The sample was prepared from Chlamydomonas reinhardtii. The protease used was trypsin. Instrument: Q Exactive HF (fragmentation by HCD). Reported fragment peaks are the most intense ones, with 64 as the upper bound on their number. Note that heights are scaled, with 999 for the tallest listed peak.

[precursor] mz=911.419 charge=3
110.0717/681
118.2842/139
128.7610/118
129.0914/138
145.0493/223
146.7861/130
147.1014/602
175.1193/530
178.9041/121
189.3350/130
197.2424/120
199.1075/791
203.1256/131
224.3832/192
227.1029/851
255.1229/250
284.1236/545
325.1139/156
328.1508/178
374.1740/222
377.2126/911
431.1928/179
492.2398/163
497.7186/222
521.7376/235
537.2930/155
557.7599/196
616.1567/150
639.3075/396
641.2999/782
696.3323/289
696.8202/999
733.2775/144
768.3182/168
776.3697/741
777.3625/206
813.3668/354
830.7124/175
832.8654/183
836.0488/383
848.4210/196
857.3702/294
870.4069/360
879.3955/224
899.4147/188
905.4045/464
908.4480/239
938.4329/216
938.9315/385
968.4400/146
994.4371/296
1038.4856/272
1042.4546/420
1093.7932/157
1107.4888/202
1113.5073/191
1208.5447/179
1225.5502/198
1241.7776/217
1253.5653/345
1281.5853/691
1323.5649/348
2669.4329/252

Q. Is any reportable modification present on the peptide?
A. No modification to report.

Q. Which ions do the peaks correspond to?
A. 175.1193 (y(1)), 377.2126 (y(3)), 492.2398 (y(4)), 639.3075 (y(5)), 776.3697 (y(6)), 905.4045 (y(7)), 1042.4546 (y(8)), 521.7376 (y(8)^2+), 1113.5073 (y(9)), 1281.5853 (y(11)), 641.2999 (y(11)^2+), 813.3668 (y(14)^2+), 938.4329 (y(16)^2+), 1038.4856 (y(18)^2+), 1253.5653 (y(22)^2+), 836.0488 (y(22)^3+), 227.1029 (b(2)), 284.1236 (b(3)), 857.3702 (b(8)), 994.4371 (b(9)), 497.7186 (b(9)^2+), 1107.4888 (b(10)), 1208.5447 (b(11)), 1323.5649 (b(12)), 696.3323 (y(12)-H2O^2+), 696.8202 (y(12)-NH3^2+), 199.1075 (a(2)), 431.1928 (int. EGPF), 110.0717 (immonium H), 938.9315 (y(16)^2+ M+1)

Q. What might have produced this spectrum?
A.
* PEGPFEAEHITDQPAAHEHFDTTR | near certain